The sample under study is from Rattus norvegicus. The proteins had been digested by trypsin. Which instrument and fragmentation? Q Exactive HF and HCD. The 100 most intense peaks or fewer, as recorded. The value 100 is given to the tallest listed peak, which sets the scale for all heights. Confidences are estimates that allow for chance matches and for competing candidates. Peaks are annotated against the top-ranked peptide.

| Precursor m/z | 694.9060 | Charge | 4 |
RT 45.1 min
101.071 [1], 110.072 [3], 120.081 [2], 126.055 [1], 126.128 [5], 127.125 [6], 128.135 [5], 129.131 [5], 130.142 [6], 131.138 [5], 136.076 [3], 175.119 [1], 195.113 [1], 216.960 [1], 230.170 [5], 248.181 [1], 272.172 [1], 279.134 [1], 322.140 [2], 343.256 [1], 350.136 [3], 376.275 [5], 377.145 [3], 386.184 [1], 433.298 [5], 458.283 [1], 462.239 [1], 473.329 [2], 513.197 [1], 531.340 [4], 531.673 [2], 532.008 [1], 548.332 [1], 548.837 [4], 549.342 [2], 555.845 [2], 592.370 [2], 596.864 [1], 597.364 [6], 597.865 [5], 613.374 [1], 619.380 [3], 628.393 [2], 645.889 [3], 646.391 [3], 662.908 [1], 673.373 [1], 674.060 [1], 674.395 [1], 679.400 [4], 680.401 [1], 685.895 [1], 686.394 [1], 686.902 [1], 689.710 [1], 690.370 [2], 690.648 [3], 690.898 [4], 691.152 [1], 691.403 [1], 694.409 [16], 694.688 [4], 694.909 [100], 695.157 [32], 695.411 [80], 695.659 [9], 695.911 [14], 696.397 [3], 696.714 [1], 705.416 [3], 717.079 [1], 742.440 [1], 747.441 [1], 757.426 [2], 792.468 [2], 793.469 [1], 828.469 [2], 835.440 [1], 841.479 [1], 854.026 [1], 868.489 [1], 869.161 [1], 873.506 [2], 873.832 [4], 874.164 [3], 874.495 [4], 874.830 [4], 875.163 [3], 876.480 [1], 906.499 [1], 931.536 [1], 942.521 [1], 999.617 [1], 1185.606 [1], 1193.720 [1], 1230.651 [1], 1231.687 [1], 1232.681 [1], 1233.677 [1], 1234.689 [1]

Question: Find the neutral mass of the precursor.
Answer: A neutral mass of 2775.595 Da follows from (m/z − 1.00728) × 4.

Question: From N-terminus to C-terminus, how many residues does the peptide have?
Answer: A total of 18 residues.

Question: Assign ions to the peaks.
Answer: [(376.275, "y1 +K[TMT6plex]"), (531.340, "y9+++"), (854.026, "y10++ +D"), (674.060, "y13+++ +ANQ"), (717.079, "y14+++ +E"), (628.393, "b4"), (757.426, "b5 +E"), (828.469, "b6 +A"), (942.521, "b7 +N"), (1185.606, "b9 +QD"), (690.648, "prec-NH3++++"), (694.909, "prec++++"), (101.071, "imm. Q"), (120.081, "imm. F"), (230.170, "cleaved tag"), (126.128, "tag reporter"), (127.125, "tag reporter"), (128.135, "tag reporter"), (129.131, "tag reporter"), (130.142, "tag reporter"), (131.138, "tag reporter"), (531.673, "y9+++ isotope"), (532.008, "y9+++ 2nd isotope"), (674.395, "y13+++ isotope"), (690.898, "prec-NH3++++ isotope"), (691.152, "prec-NH3++++ 2nd isotope"), (691.403, "prec-NH3++++ 3rd isotope"), (695.157, "prec++++ isotope"), (695.411, "prec++++ 2nd isotope"), (695.659, "prec++++ 3rd isotope")]

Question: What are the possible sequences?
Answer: [TMT6plex]-GLIDEANQDFTNRINK[TMT6plex]LK[TMT6plex]
Conf.: confident, 99%

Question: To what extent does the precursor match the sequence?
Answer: theoretical_mz=694.9036; error=+3.5 ppm.